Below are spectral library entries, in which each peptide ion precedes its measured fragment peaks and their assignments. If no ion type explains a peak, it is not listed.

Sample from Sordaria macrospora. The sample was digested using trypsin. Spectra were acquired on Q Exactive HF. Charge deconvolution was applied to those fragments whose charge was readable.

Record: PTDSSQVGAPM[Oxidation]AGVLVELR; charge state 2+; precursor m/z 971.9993
171.1131; 12 a2
175.1194; 17 y1
181.0973; 5 b2-H2O
199.1081; 12 b2
216.0982; 7 int(SQ)
288.2034; 33 y2
296.1245; 14 b3-H2O
303.1301; 6 int(SSQ)
314.1346; 43 b3
383.1594; 11 b4-H2O
401.1677; 27 b4
417.2465; 22 y3
470.1880; 13 b5-H2O
488.1993; 11 b5
516.3151; 12 y4
598.2465; 26 b6-H2O
616.2585; 33 b6
629.3988; 18 y5
687.3310; 14 a7
697.3121; 12 b7-H2O
715.3264; 22 b7
785.4902; 13 y7
815.3915; 6 a9
843.3867; 10 b9
856.5270; 9 y8
1036.6158; 100 y10-CH4SO
1100.6149; 79 y10
1107.6569; 14 y11-CH4SO
1164.6744; 83 y12-CH4SO
1171.6514; 12 y11
1228.6731; 67 y12
1263.7404; 23 y13-CH4SO
1327.7421; 17 y13
Probability correct: 99%

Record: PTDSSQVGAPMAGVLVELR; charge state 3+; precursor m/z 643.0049
171.1130; 22 a2
175.1192; 36 y1
199.1088; 14 b2
200.1402; 10 int(QV-CO)
201.1059; 66 int(PM-CO)
228.1349; 10 int(QV)
229.1004; 46 int(PM)
288.2035; 69 y2
300.1373; 30 int(APM)
314.1357; 21 b3
357.1600; 15 int(GAPM)
401.1664; 15 b4
417.2450; 25 y3
516.3151; 56 y4
598.2508; 10 b6-H2O
629.3999; 83 y5
728.4733; 14 y6
772.3502; 11 b8
785.4894; 100 y7
825.3745; 18 b9-H2O
843.3875; 31 b9
856.5277; 87 y8
987.5626; 33 y9
1084.6158; 67 y10
Probability correct: 99%